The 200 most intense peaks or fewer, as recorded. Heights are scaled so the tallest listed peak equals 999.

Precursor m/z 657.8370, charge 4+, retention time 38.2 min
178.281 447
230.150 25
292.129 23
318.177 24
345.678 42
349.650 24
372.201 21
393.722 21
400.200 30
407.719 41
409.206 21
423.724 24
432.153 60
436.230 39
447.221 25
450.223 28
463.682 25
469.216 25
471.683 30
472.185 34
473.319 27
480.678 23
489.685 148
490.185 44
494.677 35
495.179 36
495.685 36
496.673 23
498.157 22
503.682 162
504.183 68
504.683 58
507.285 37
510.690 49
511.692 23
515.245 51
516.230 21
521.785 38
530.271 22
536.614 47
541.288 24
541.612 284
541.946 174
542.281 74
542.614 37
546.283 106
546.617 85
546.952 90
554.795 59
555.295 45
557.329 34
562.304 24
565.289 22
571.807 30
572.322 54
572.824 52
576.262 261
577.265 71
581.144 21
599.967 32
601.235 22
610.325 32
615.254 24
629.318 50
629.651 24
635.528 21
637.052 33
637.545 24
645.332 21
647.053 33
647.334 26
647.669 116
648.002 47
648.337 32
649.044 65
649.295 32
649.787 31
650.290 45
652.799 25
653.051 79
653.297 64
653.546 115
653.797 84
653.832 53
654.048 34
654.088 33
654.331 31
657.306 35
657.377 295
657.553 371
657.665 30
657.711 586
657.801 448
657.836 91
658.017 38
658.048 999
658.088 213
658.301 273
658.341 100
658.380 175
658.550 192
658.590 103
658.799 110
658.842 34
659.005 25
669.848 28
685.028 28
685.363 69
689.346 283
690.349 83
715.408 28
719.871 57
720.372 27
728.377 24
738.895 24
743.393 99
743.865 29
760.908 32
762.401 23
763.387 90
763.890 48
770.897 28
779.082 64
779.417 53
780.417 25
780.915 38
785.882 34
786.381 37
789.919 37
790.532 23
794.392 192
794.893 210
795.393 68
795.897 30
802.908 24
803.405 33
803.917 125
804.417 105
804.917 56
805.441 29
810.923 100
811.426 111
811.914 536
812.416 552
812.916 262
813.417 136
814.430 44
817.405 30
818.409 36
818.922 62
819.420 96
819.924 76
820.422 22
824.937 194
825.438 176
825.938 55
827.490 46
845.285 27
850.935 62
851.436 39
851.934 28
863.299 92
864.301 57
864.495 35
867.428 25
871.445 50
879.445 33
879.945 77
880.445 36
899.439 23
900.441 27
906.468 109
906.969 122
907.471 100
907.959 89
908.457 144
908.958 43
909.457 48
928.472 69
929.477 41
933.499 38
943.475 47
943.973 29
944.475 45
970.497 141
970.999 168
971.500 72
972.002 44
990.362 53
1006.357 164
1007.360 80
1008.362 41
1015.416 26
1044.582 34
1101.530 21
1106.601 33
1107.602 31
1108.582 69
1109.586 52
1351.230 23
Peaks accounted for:
  318.177 y3+
  447.221 y4+
  576.262 y5+
  689.346 y6+
  817.405 y7+
  409.206 y7++
  743.865 y13++
  794.392 y14++
  850.935 y15++
  879.445 y16++
  907.959 y17++
  943.475 y18++
  629.318 y18+++
  230.150 b2+
  557.329 b5+
  743.393 b7+
  372.201 b7++
  407.719 b8++
  871.445 b9+
  436.230 b9++
  928.472 b10+
  571.807 b12++
  760.908 b15++
  824.937 b17++
  906.468 b18++
  970.497 b19++
  647.334 b19+++
  685.028 b20+++
  400.200 y7-H2O++
  785.882 y14-NH3++
  899.439 y17-NH3++
  657.836 prec++++
  292.129 internal GAY
  577.265 y5+ isotope
  629.651 y18+++ isotope
  658.088 prec++++ isotope
  658.341 prec++++ 2nd isotope
  658.590 prec++++ 3rd isotope
  690.349 y6+ isotope
  786.381 y14-NH3++ isotope
  794.893 y14++ isotope
  795.393 y14++ 2nd isotope
  795.897 y14++ 3rd isotope
  825.438 b17++ isotope
  825.938 b17++ 2nd isotope
  851.436 y15++ isotope
  851.934 y15++ 2nd isotope
  906.969 b18++ isotope
  907.471 b18++ 2nd isotope
  908.457 y17++ isotope
  908.958 y17++ 2nd isotope
  909.457 y17++ 3rd isotope
  929.477 b10+ isotope
  943.973 y18++ isotope
  944.475 y18++ 2nd isotope
  970.999 b19++ isotope
  971.500 b19++ 2nd isotope
  972.002 b19++ 3rd isotope
Plausible peptides:
* TKVVEGEAGGITQHIGAYQIEENGK	0.99
PTMs: none
Elemental formula: C113H182N32O40
Precursor mass error: -0.1 ppm
Share of listed intensity explained: 27%
Bond coverage: 15 of 24
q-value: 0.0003
Protein's organism: Bacillus subtilis
Stretches of unproven order: T1-K2, V3-E5, G6-E7, Q13-I15, G16-A17, N23-K25

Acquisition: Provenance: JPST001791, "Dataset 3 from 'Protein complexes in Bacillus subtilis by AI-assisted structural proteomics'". Sample species: Bacillus subtilis subsp. subtilis str. 168. Sample details: strain: 168; material: cells, soluble proteome; treatment: in-cell crosslinking with DSSO; extract: crosslinked peptides enriched by cation exchange and size exclusion chromatography. For digestion, trypsin was used. Run on Orbitrap Fusion Lumos.